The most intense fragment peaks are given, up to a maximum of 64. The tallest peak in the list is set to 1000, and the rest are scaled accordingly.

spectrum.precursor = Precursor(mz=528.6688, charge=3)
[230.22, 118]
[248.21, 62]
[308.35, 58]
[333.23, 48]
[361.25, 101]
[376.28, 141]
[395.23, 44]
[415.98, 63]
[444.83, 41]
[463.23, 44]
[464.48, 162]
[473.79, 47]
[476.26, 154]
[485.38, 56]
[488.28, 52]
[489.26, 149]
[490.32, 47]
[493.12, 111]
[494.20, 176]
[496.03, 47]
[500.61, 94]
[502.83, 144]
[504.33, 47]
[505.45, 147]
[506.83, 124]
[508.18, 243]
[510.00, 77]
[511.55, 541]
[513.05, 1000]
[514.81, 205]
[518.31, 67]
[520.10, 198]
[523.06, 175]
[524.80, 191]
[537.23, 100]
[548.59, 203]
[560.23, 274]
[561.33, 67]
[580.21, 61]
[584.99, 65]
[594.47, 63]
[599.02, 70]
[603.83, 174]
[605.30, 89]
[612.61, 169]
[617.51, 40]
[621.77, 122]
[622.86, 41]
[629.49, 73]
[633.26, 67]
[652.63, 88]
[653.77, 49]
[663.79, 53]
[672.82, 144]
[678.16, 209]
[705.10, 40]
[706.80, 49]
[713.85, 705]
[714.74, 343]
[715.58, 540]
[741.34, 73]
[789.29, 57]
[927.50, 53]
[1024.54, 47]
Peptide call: (tmt)-MQAPPPK(tmt)K(tmt)
How sure: 99%
Chemical formula: C64[13C]12H129N14[15N]3O16S; Calculated mass: 1582.9838 Da; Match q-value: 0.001; Protein match: Protein PRRC2A (Prrc2a, Q7TSC1); Position in protein: 879-886; Order taken from the database: P6-K7
Annotated peaks:
ion	m/z
a1	333.23
b1	361.25
y1	376.28
y3++	415.98
y4++	464.48
b2	489.26
b2 M+1	490.32
y5++	513.05
y6++	548.59
b3	560.23
b3 M+1	561.33
b7++	605.30
y7++	612.61
y2-H2O	715.58
y4	927.50
y5	1024.54

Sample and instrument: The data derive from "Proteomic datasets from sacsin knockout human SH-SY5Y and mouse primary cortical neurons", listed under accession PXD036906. The material is from Mus musculus. enzyme=trypsin. Ion dissociation was performed by CID. MS2 resolution: low (0.5 m/z tolerance).